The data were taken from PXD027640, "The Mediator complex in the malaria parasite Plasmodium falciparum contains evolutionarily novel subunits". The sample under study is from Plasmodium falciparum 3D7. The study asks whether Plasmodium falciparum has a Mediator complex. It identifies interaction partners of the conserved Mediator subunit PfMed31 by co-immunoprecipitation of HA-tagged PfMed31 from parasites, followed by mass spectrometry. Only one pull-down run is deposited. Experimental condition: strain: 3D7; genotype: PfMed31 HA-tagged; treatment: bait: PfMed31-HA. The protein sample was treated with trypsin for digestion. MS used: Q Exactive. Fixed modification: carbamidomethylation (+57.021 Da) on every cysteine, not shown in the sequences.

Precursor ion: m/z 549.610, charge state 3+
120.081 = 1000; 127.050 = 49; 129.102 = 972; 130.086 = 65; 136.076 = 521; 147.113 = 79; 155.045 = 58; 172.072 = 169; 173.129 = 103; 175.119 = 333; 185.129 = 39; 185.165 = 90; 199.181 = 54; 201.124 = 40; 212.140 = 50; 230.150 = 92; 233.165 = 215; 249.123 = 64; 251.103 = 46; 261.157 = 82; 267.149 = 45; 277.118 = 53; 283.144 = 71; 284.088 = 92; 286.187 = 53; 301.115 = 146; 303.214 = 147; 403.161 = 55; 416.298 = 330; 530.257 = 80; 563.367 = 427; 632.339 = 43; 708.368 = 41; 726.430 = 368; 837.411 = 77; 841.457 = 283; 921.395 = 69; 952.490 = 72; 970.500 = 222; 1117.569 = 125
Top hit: TKGNEFEDYFLKR
Match probability: 98%
Formula: C75H111N19O23 | Explained intensity: 67% | Cleavages seen: 9 of 12 | Protein: RNA helicase (PF3D7_0320800, O97285) | Residues: 57-69 | Organism: Plasmodium falciparum | Precursor neutral mass: 1645.808 Da | Order not shown by the fragments: T1-K2, G3-E5
Peak identities: immonium F at 120.08 | immonium Y at 136.08 | int(GN) at 172.07 | y1 at 175.12 | b2-H2O at 212.14 | b2 at 230.15 | int(EF-CO) at 249.12 | int(EF) at 277.12 | y2-NH3 at 286.19 | int(GNE) at 301.12 | y2 at 303.21 | y3 at 416.30 | b5 at 530.26 | y4 at 563.37 | y5 at 726.43 | y6 at 841.46 | b8 at 921.40 | y7-H2O at 952.49 | y7 at 970.50 | y8 at 1117.57